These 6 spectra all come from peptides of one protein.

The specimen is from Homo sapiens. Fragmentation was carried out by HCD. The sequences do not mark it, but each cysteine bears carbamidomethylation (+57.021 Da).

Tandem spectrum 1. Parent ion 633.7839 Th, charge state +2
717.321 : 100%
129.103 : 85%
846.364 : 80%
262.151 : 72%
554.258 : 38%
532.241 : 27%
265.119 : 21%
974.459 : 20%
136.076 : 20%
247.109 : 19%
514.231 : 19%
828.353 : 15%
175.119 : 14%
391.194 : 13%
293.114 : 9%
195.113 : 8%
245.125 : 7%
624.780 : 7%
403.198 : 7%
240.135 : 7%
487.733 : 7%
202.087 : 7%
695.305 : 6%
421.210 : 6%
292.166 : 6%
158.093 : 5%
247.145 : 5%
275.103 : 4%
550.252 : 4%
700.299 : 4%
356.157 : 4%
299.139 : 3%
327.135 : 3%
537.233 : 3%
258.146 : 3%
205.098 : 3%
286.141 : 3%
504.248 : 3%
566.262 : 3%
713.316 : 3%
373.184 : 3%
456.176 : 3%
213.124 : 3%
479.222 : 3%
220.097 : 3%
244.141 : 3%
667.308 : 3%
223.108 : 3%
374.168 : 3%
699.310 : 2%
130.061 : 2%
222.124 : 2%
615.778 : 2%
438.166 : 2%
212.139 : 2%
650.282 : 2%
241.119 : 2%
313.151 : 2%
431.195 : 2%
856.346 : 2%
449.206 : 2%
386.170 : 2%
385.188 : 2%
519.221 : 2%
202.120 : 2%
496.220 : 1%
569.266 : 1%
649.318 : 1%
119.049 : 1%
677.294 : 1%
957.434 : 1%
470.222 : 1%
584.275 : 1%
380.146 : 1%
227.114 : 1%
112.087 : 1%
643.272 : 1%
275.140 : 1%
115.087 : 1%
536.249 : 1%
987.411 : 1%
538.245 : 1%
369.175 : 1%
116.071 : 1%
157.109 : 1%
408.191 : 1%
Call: EYKEYYESR (near certain)
Fragment assignments: 112.087 = immonium R-NH3, 136.076 = immonium Y, 157.109 = y1-H2O, 158.093 = y1-NH3, 175.119 = y1, 240.135 = int KE-H2O, 244.141 = y2-H2O, 245.125 = y2-NH3, 258.146 = int KE, 262.151 = y2, 265.119 = a2, 275.103 = b2-H2O, 292.166 = int YK, 293.114 = b2, 299.139 = int YY-CO, 327.135 = int YY, 373.184 = y3-H2O, 374.168 = y3-NH3, 380.146 = int YES, 391.194 = y3, 403.198 = b3-H2O, 421.210 = b3, 438.166 = int EYY-H2O, 456.176 = int EYY, 479.222 = y7-NH3++, 487.733 = y7++, 532.241 = b4-H2O, 536.249 = y4-H2O, 537.233 = y4-NH3, 550.252 = b4, 554.258 = y4, 569.266 = y8++, 584.275 = int YKEY, 624.780 = parent-H2O++, 695.305 = b5-H2O, 699.310 = y5-H2O, 700.299 = y5-NH3, 713.316 = b5, 717.321 = y5, 828.353 = y6-H2O, 846.364 = y6, 957.434 = y7-NH3, 974.459 = y7, 987.411 = b7-H2O

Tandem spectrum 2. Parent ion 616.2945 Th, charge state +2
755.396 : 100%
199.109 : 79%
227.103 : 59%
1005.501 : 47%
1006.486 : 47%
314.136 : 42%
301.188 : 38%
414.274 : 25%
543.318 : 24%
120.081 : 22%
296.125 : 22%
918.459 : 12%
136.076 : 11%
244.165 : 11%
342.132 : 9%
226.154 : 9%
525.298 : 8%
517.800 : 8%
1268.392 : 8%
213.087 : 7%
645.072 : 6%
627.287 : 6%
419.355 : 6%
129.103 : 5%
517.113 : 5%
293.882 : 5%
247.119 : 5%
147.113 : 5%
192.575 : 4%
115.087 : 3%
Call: PESYPDEIGPK (near certain)
Fragment assignments: 129.103 = y1-H2O, 136.076 = immonium Y, 147.113 = y1, 199.109 = a2, 213.087 = int PD, 226.154 = y2-H2O, 227.103 = b2, 244.165 = y2, 296.125 = b3-H2O, 301.188 = y3, 314.136 = b3, 342.132 = int PDE, 414.274 = y4, 525.298 = y5-H2O, 543.318 = y5, 755.396 = y7, 918.459 = y8, 1005.501 = y9

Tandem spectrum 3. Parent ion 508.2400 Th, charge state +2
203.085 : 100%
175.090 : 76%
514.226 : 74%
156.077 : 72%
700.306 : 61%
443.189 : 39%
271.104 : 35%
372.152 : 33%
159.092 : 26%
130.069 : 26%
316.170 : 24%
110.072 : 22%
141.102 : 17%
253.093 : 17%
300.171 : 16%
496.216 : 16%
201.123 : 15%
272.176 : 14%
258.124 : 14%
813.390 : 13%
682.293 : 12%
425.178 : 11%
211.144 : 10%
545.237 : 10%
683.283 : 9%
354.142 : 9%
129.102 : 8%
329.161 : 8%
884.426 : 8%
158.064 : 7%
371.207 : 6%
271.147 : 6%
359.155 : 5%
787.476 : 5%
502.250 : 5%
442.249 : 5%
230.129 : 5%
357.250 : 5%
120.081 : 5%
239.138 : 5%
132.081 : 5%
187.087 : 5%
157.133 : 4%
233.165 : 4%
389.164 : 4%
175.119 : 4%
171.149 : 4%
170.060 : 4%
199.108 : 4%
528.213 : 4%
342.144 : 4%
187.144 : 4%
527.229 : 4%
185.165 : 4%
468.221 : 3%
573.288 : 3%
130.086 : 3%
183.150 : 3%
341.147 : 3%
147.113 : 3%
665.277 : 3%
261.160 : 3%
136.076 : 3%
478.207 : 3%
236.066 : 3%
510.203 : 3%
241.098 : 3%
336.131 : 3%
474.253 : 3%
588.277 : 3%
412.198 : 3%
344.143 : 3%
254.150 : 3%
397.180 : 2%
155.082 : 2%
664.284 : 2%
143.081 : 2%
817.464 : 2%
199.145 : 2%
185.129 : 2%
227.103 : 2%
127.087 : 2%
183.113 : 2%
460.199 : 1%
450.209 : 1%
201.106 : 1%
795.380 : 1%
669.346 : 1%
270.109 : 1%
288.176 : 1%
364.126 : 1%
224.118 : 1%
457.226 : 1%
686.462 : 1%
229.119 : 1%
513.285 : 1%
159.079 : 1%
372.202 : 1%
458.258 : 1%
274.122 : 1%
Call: MAIWAATDH (very likely)
Fragment assignments: 110.072 = immonium H, 143.081 = int AA, 156.077 = y1, 157.133 = int AI-CO, 159.092 = immonium W, 175.090 = a2, 185.129 = int AI, 203.085 = b2, 230.129 = int WA-CO, 253.093 = y2-H2O, 258.124 = int WA, 271.104 = y2, 272.176 = int IW-CO, 288.176 = a3, 300.171 = int IW, 316.170 = b3, 329.161 = int WAA, 354.142 = y3-H2O, 359.155 = int AATD, 371.207 = int AIW, 372.152 = y3, 425.178 = y4-H2O, 442.249 = int AIWA, 443.189 = y4, 474.253 = a4, 496.216 = y5-H2O, 502.250 = b4, 514.226 = y5, 573.288 = b5, 682.293 = y6-H2O, 700.306 = y6, 795.380 = y7-H2O, 813.390 = y7, 884.426 = y8

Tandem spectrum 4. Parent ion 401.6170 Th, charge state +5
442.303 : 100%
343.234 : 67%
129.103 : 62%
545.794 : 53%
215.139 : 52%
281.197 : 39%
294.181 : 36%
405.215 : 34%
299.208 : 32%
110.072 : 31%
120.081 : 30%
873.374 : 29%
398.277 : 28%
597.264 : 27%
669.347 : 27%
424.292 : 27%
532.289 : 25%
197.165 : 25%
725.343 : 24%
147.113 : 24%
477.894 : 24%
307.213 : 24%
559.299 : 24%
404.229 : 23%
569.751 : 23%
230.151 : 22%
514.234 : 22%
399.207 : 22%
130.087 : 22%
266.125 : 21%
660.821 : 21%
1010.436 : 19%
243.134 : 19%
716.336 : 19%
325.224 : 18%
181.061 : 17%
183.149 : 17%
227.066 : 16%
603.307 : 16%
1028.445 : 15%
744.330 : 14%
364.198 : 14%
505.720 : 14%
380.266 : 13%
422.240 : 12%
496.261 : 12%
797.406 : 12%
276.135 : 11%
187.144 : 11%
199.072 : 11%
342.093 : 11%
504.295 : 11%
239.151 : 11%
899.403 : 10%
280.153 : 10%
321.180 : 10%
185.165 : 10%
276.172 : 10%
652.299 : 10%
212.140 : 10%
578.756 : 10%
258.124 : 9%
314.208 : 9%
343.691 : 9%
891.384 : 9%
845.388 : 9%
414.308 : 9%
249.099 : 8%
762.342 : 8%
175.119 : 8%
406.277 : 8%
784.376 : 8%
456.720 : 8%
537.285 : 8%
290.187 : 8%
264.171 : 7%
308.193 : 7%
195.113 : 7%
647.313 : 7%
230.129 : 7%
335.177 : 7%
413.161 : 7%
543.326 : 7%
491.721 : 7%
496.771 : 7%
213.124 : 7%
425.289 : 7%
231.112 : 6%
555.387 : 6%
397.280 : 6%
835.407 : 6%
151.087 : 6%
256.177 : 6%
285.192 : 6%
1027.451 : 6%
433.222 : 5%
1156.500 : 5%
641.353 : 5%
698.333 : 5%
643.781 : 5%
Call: KTLVIEDDVRFEHQFK (near certain)
Fragment assignments: 110.072 = immonium H, 120.081 = immonium F, 129.103 = y1-H2O, 130.087 = y1-NH3, 147.113 = y1, 212.140 = b2-H2O, 213.124 = b2-NH3, 230.151 = b2, 276.172 = y2-H2O, 280.153 = y4++, 294.181 = y2, 314.208 = int TLV, 325.224 = b3-H2O, 343.234 = b3, 364.198 = y8+++, 404.229 = y3-H2O, 405.215 = y3-NH3, 414.308 = a4, 422.240 = y3, 424.292 = b4-H2O, 433.222 = int RFE, 442.303 = b4, 496.261 = y7++, 532.289 = int VRFE, 537.285 = y8-NH3++, 545.794 = y8++, 555.387 = b5, 559.299 = y4, 603.307 = y9++, 660.821 = y10++, 716.336 = y11-H2O++, 725.343 = y11++, 835.407 = y6

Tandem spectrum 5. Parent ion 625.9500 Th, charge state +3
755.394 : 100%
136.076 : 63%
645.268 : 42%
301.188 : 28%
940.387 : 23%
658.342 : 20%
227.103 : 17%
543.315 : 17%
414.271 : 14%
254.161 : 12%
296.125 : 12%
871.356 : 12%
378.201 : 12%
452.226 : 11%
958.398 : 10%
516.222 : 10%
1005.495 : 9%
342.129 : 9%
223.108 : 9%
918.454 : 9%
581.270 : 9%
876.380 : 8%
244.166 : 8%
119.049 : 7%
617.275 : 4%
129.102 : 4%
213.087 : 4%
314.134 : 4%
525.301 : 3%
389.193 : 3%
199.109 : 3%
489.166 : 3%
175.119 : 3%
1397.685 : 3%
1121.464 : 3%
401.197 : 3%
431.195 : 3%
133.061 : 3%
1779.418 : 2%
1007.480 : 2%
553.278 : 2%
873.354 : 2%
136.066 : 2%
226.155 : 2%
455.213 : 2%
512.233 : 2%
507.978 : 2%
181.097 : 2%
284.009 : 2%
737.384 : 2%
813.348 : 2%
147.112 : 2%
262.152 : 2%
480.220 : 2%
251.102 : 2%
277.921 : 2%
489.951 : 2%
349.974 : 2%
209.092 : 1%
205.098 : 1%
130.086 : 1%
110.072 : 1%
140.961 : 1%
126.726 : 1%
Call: RPM(+15.99)DEPESYPDEIGPK (near certain)
Fragment assignments: 129.102 = y1-H2O, 130.086 = y1-NH3, 136.076 = immonium Y, 147.112 = y1, 199.109 = int EP-CO, 209.092 = int EP-H2O, 213.087 = int PD, 223.108 = int SY-CO, 226.155 = y2-H2O, 227.103 = int EP, 244.166 = y2, 251.102 = int SY, 254.161 = b2, 301.188 = y3, 314.134 = b5-H2O++, 342.129 = int DEP, 378.201 = y7++, 401.197 = b3, 414.271 = y4, 452.226 = b4-CH4SO, 455.213 = int PDEI, 489.166 = int PM(+15.99)DE, 512.233 = int PDEIG, 516.222 = b4, 525.301 = y5-H2O, 543.315 = y5, 581.270 = b5-CH4SO, 617.275 = a5, 645.268 = b5, 658.342 = y6, 737.384 = y7-H2O, 755.394 = y7, 871.356 = b7, 918.454 = y8, 940.387 = b8-H2O, 958.398 = b8, 1005.495 = y9, 1121.464 = b9

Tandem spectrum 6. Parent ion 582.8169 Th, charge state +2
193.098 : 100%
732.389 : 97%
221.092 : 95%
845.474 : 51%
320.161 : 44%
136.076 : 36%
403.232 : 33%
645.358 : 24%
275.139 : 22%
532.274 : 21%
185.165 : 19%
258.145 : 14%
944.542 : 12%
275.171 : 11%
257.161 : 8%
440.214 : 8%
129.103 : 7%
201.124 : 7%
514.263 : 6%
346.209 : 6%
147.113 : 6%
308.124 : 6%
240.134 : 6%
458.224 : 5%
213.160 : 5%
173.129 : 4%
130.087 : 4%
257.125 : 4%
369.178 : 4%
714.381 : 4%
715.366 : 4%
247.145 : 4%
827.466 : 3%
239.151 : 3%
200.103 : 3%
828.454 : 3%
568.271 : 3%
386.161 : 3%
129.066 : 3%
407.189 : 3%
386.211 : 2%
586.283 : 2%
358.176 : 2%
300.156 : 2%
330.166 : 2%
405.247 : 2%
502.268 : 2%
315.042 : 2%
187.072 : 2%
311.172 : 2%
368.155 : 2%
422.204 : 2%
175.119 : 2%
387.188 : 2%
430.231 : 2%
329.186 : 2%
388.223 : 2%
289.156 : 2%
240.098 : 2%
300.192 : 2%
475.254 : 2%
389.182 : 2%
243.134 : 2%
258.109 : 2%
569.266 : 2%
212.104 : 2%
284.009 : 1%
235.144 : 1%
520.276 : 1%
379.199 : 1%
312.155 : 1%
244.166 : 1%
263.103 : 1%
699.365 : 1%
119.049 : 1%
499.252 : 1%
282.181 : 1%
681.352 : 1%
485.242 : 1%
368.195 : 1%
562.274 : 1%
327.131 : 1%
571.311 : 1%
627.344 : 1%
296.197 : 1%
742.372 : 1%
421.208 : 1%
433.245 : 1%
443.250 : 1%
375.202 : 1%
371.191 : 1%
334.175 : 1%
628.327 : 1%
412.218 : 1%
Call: GYVISLEGAQK (near certain)
Fragment assignments: 129.066 = int GA, 129.103 = y1-H2O, 130.087 = y1-NH3, 136.076 = immonium Y, 147.113 = y1, 173.129 = int IS-CO, 185.165 = int VI-CO, 187.072 = int EG, 193.098 = a2, 200.103 = int AQ, 201.124 = int IS, 213.160 = int VI, 221.092 = b2, 240.098 = int EGA-H2O, 243.134 = int LE, 257.125 = int GAQ, 257.161 = y2-H2O, 258.109 = int EGA, 258.145 = y2-NH3, 275.171 = y2, 282.181 = int VIS-H2O, 300.156 = int LEG, 300.192 = int VIS, 312.155 = int SLE-H2O, 320.161 = b3, 329.186 = y3-NH3, 330.166 = int SLE, 346.209 = y3, 371.191 = int LEGA, 387.188 = int SLEG, 403.232 = y4, 405.247 = a4, 433.245 = b4, 443.250 = int ISLE, 502.268 = b5-H2O, 514.263 = y5-H2O, 520.276 = b5, 532.274 = y5, 627.344 = y6-H2O, 628.327 = y6-NH3, 645.358 = y6, 714.381 = y7-H2O, 715.366 = y7-NH3, 732.389 = y7, 827.466 = y8-H2O, 828.454 = y8-NH3, 845.474 = y8, 944.542 = y9

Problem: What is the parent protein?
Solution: Procollagen galactosyltransferase 2 (COLGALT2, Q8IYK4).

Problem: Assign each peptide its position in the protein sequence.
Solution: MAIWAATDH (85-93), RPMDEPESYPDEIGPK (119-134), PESYPDEIGPK (124-134), KTLVIEDDVRFEHQFK (431-446), GYVISLEGAQK (499-509), EYKEYYESR (537-545).

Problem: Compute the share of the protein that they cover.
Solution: Covered residues: 61/626 (10%).